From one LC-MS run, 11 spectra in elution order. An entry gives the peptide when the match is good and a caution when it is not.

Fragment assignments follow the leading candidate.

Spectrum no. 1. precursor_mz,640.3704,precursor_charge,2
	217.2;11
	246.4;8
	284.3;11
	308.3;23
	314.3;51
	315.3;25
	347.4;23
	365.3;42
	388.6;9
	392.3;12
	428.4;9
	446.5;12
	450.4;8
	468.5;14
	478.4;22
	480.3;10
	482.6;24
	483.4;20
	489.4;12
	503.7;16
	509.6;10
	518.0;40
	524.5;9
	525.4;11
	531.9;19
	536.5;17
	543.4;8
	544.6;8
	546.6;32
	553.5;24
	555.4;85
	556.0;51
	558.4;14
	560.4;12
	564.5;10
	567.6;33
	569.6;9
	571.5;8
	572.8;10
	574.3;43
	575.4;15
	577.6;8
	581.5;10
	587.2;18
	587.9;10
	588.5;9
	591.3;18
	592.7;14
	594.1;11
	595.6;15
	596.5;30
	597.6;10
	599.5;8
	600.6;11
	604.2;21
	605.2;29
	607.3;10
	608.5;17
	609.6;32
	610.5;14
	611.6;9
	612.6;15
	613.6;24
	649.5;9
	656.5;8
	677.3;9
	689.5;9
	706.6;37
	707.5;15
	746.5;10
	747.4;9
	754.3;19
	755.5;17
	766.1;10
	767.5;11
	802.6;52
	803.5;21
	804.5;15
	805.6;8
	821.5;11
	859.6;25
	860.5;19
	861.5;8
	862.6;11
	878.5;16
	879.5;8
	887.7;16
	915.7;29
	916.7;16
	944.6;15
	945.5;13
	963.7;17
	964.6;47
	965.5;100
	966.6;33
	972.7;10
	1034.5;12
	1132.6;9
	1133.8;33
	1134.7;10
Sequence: no peptide assigned

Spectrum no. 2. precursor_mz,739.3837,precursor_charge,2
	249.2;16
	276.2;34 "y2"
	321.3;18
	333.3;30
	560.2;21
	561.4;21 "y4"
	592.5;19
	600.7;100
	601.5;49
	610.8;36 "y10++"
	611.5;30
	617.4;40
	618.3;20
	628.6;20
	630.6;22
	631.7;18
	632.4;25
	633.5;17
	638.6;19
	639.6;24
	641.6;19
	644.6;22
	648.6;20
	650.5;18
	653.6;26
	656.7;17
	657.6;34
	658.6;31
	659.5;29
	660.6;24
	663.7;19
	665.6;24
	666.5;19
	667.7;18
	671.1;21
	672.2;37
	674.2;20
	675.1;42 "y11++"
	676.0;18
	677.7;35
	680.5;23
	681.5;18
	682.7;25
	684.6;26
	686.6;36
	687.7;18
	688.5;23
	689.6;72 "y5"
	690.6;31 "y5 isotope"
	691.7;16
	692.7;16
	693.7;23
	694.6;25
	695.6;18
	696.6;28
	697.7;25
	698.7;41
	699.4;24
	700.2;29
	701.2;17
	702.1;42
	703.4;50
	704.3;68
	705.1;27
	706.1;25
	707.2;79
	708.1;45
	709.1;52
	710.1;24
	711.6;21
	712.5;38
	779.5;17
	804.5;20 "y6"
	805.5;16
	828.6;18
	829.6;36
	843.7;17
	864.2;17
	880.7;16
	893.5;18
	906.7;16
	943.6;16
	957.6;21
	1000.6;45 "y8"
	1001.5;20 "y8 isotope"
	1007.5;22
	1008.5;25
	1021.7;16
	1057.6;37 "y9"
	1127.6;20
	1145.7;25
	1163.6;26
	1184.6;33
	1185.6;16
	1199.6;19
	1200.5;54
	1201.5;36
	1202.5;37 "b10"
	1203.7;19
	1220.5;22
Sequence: EKYGPVDKLD[Carbamidomethyl]TR
Confidence: 0.60
Next best: EKYGPVD[Carbamidomethyl]KLDTR, probability 0.10; other, probability 0.30
The fragments leave the site open.

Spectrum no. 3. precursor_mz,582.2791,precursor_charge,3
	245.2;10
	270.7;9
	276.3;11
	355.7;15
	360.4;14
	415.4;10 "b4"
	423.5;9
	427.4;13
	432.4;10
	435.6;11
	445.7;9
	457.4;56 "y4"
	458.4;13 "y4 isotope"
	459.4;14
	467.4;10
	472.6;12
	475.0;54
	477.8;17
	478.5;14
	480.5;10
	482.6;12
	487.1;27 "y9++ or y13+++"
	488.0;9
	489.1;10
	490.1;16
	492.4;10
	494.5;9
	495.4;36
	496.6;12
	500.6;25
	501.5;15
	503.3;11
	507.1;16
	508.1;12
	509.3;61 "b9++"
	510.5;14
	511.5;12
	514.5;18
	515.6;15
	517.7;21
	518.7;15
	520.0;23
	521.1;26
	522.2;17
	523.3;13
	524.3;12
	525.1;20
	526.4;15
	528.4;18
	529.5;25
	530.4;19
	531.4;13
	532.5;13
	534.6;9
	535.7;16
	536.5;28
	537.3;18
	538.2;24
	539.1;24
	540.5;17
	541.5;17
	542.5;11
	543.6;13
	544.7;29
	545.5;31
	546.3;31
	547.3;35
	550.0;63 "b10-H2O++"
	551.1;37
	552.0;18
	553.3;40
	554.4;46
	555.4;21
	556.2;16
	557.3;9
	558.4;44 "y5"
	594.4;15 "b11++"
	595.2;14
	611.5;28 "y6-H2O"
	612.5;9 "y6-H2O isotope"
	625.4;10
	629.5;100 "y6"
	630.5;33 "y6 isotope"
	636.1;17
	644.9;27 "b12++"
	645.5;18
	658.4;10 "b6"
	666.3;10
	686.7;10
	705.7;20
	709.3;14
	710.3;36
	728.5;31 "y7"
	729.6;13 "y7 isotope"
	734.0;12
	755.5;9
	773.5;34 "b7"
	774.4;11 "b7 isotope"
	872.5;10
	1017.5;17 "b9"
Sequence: N[Deamidated]GNKDQDPFVATPNAR
Confidence: 0.85
Next best: NGN[Deamidated]KDQDPFVATPNAR, probability 0.10
The fragments leave the site open.
Modifications: deamidation on N1
Explained intensity: 30%
Taxon: Drosophila melanogaster
Stretches of unproven order: N1-K4, D5-Q6, P8-F9, P13-R16

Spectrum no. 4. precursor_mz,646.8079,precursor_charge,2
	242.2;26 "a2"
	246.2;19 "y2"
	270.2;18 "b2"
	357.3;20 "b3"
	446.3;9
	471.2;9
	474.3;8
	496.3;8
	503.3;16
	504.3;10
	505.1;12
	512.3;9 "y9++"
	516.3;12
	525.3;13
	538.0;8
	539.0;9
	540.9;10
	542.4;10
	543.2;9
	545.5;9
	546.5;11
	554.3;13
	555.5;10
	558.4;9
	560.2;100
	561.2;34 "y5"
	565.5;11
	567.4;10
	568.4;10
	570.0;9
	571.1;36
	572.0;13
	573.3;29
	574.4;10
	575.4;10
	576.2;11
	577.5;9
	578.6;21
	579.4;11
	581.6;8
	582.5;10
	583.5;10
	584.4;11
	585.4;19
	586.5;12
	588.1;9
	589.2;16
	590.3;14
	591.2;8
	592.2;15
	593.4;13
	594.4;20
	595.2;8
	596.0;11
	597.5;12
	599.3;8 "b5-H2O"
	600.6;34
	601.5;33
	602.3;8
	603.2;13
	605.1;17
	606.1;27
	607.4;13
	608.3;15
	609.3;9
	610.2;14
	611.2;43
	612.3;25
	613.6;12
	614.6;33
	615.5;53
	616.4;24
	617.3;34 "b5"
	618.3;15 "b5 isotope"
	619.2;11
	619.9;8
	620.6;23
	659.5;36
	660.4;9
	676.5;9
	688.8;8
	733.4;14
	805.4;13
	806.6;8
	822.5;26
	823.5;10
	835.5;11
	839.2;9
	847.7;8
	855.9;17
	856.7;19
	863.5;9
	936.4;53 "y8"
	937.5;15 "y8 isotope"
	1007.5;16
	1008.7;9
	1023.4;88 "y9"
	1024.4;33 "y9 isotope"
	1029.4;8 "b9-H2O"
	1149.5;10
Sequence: [Carbamidomethyl]-VLSPYDAEDAR
Confidence: 0.60
Next best: other, probability 0.40

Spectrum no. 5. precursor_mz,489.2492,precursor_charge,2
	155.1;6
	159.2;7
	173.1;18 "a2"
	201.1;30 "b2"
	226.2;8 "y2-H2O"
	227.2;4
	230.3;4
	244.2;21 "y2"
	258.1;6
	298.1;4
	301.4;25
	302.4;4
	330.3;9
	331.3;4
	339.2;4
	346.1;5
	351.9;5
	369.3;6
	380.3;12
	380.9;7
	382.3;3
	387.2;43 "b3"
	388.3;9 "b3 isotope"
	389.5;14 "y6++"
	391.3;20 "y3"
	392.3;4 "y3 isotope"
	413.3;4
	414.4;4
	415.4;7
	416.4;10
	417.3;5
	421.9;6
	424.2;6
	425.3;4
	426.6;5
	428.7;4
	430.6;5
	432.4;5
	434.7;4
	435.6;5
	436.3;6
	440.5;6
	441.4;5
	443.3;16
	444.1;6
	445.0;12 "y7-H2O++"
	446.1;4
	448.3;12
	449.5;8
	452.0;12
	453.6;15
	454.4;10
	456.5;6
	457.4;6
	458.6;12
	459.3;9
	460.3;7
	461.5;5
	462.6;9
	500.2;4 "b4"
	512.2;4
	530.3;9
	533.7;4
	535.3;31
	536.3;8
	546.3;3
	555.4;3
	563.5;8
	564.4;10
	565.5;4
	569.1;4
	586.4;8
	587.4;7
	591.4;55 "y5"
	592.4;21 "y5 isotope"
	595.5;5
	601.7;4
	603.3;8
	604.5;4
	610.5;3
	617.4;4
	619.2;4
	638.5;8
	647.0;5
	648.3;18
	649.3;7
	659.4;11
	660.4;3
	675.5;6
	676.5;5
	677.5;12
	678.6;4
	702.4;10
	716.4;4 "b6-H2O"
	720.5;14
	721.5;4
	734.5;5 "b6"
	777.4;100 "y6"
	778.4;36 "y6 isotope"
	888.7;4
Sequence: AEE[Carbamidomethyl]LSFPK
Confidence: 0.25
Next best: [Carbamidomethyl]-AEELSFPK, probability 0.20; AE[Carbamidomethyl]ELSFPK, probability 0.05; other, probability 0.50
The fragments leave the site open.

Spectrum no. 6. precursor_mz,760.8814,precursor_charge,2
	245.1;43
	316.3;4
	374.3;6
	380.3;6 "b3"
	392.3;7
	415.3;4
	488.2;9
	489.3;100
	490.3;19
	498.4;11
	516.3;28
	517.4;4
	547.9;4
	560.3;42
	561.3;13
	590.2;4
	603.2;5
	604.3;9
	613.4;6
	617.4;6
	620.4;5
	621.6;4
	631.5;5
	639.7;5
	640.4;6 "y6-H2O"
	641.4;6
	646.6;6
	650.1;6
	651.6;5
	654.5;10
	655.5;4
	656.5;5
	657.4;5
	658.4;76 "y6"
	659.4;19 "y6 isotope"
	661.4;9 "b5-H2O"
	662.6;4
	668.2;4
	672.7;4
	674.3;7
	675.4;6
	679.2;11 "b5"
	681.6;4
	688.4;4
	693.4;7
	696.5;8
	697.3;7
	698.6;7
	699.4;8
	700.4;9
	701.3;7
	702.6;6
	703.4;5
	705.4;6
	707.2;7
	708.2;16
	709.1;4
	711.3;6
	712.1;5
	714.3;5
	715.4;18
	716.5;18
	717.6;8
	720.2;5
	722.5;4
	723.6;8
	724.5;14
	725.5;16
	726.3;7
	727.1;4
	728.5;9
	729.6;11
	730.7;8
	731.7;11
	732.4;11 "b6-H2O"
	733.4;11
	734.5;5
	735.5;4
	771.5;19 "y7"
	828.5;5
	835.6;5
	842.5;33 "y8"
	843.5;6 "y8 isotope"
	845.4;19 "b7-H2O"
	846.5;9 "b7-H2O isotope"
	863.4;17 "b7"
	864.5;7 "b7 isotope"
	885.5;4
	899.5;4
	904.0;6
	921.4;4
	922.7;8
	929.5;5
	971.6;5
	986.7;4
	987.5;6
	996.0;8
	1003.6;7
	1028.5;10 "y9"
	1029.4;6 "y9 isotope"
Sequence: TYDLE[Carbamidomethyl]ALPTANQK
Confidence: 0.40
Next best: TYD[Carbamidomethyl]LEALPTANQK, probability 0.20; [Carbamidomethyl]-TYDLEALPTANQK, probability 0.10; other, probability 0.30
The fragments leave the site open.

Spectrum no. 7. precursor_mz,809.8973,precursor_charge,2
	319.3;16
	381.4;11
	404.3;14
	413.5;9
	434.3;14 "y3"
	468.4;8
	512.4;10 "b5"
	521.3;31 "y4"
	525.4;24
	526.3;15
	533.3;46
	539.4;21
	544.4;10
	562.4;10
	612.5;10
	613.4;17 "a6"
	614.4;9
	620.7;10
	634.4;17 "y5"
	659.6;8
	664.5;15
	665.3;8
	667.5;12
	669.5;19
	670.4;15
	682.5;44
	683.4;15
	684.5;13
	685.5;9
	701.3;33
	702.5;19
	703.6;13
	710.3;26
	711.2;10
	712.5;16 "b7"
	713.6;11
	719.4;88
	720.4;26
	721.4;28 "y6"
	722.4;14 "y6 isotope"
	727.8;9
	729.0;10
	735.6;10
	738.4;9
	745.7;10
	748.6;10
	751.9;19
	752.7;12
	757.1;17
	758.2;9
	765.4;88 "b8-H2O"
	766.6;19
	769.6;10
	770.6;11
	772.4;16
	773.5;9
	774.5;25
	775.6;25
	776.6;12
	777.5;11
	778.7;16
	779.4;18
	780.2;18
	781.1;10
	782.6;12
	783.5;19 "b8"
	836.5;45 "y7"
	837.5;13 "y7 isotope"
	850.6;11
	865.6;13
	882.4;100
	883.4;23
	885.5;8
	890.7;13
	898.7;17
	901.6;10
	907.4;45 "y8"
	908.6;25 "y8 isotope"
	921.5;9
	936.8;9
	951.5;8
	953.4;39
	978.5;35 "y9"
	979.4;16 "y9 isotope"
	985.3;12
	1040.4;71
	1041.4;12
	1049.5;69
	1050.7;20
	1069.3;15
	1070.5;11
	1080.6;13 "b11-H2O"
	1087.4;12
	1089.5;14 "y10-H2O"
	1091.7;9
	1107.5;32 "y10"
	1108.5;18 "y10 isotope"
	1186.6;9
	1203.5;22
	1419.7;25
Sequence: VLEAVEAADSISD[Carbamidomethyl]SR
Confidence: 0.65
Next best: other, probability 0.35

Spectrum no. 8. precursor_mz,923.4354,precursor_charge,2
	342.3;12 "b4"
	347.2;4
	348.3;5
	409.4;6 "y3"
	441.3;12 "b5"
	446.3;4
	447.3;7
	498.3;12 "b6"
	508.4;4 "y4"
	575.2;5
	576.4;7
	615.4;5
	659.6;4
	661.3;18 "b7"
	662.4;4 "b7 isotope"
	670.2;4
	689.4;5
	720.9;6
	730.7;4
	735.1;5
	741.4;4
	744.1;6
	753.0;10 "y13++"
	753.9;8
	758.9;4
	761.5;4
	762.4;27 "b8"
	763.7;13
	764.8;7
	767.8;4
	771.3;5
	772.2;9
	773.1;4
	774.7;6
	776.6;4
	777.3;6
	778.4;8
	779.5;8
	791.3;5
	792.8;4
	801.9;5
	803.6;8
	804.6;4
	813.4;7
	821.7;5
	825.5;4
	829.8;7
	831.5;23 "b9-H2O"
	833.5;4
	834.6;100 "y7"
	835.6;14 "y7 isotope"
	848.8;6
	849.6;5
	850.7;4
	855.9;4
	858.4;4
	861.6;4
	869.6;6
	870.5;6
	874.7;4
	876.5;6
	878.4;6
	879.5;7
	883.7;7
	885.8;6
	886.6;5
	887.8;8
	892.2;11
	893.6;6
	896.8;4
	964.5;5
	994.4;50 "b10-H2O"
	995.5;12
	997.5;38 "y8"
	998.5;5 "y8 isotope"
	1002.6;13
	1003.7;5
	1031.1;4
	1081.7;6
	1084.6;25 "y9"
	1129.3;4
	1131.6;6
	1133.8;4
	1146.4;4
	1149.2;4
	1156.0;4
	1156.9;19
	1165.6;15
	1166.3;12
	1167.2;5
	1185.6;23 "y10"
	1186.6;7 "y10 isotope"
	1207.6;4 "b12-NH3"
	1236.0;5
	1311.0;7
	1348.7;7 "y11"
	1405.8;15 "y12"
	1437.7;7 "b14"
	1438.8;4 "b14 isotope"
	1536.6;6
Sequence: [Formyl]-GANAVGYTSYPDNVVYK
Confidence: 0.85
Next best: other, probability 0.15
Modifications: formylation on the N-terminus
Explained intensity: 48%
Stretches of unproven order: G1-A4, P11-N13, V15-K17

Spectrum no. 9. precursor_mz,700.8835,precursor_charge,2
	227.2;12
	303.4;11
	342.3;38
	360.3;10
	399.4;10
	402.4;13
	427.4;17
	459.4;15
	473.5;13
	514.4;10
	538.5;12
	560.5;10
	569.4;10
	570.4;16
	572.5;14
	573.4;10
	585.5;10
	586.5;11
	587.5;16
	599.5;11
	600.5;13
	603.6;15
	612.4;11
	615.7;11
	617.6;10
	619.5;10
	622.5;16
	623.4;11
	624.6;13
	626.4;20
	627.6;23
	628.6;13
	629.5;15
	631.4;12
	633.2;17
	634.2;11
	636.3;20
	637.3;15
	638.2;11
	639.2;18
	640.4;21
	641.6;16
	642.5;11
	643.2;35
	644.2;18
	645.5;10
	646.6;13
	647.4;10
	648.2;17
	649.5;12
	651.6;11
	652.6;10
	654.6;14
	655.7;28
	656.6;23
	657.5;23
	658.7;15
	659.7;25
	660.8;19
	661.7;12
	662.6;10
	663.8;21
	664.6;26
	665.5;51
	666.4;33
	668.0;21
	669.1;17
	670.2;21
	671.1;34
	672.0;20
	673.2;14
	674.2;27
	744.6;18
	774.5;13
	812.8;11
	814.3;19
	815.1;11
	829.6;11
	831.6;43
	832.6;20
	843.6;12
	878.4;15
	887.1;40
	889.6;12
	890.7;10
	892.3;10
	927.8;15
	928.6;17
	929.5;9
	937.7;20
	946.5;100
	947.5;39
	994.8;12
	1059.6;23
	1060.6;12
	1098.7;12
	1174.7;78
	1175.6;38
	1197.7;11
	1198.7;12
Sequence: no confident match

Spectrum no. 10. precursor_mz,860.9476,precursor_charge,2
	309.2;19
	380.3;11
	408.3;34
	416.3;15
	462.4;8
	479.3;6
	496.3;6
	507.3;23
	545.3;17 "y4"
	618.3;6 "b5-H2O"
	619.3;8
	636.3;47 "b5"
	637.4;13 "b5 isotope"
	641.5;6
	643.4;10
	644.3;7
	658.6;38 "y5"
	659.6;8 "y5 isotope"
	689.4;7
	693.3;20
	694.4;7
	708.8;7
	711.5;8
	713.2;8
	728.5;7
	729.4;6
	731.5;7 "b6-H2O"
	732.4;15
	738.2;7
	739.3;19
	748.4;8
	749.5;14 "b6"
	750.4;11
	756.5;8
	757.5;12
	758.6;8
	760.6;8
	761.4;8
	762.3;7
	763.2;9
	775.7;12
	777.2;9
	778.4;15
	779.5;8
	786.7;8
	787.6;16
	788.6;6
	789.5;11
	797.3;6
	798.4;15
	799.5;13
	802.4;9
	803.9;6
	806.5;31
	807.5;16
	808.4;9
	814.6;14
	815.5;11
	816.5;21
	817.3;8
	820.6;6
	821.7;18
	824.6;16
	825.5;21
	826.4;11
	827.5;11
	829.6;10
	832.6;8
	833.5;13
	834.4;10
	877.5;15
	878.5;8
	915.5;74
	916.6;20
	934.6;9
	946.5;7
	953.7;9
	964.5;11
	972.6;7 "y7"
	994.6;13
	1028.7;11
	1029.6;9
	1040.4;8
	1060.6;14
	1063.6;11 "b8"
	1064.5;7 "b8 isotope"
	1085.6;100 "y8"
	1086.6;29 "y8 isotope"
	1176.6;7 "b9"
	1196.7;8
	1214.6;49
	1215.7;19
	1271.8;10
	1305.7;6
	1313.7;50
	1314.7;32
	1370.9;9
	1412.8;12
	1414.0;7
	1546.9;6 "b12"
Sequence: YVLEMLE[Carbamidomethyl]QIQELR
Confidence: 0.35
Next best: YVLMELE[Carbamidomethyl]QIQELR, probability 0.05; other, probability 0.60
Two adjacent residues could be the other way round.

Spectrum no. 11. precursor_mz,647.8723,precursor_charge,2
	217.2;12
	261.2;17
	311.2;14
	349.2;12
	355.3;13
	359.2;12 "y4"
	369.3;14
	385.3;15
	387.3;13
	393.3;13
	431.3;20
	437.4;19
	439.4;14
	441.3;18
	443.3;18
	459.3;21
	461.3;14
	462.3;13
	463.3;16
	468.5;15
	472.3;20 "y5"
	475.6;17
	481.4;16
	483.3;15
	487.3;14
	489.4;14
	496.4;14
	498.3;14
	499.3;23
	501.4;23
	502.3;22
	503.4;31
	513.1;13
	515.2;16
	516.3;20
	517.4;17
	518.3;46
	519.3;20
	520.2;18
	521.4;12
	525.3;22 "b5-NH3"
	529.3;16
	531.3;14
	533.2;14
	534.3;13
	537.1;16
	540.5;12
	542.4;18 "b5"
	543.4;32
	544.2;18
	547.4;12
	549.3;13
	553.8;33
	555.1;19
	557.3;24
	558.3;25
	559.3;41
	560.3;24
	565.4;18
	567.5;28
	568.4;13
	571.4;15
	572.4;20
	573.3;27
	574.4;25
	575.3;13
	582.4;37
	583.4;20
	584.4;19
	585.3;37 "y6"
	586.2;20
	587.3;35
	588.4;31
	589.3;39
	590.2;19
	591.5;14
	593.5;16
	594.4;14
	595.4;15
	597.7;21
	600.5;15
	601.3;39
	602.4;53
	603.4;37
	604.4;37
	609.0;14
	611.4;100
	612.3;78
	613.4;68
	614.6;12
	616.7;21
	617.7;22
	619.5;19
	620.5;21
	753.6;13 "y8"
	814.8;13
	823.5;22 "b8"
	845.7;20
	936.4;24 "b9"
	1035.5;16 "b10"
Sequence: [Carbamidomethyl]-AAVENPAIIVAGL
Confidence: 0.25
Next best: AAVE[Carbamidomethyl]NPAIIVAGL, probability 0.15; other, probability 0.60
The fragments leave the site open.

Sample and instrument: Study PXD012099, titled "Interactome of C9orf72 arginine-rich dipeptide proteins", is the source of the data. The sample comes from Drosophila melanogaster. Conditions of this sample: material: brain (adult neurons); genotype: elavGS-driven polyGR (90-100 repeats) with GSTAP tag; treatment: bait: polyGR; extract: tandem affinity purification (GSTAP). Proteins were proteolysed with trypsin. Acquisition: CID on LTQ Orbitrap Velos. The fragment scans are low resolution (about ±0.5 m/z).